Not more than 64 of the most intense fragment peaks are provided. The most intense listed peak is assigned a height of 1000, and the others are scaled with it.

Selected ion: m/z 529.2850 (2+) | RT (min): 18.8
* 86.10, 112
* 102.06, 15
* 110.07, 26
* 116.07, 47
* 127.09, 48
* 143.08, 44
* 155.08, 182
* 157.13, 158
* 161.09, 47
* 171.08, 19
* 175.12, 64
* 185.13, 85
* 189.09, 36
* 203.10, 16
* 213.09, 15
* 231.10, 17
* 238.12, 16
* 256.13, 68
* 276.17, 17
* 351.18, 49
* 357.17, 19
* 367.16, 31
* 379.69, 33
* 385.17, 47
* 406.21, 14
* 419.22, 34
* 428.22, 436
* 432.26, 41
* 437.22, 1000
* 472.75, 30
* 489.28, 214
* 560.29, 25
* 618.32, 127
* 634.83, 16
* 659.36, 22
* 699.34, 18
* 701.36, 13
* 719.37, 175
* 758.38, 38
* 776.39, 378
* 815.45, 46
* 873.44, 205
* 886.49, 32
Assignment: LAPGTEGGVTR, very high, 99%
Error: -0.9 ppm
Intensity explained: 88%
Protein: Aconitate hydratase A (acnA, Q0RP21)
Location: 771-781
Species: Frankia alni
Order not fixed by the main ion series: G8-V9
What each peak is: imm. L/I (86.10) | imm. E (102.06) | PG-CO internal (127.09) | PG internal (155.08) | a2 (157.13) | y1 (175.12) | b2 (185.13) | TE-CO internal (203.10) | TE-H2O internal (213.09) | TE internal (231.10) | PGT-H2O internal (238.12) | PGT internal (256.13) | y2 (276.17) | y7-H2O++ (351.18) | y8-H2O++ (379.69) | PGTE internal (385.17) | y9-H2O++ (428.22) | y4 (432.26) | y9++ (437.22) | y10++ (472.75) | y5 (489.28) | y6 (618.32) | y7-H2O (701.36) | y7 (719.37) | y8-H2O (758.38) | y8 (776.39) | y9 (873.44)
Probably mixed in: STEGTSHAGVVTFHR (3+, m/z 529.26): b2 (189.09) | y4 (560.29) | y5 (659.36) | y7 (815.45) | y8 (886.49)

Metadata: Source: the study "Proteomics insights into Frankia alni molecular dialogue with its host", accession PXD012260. Organism(s): Frankia alni ACN14a. The sample: strain: ACN14a. The protein sample was treated with trypsin for digestion. MS instrument: Q Exactive.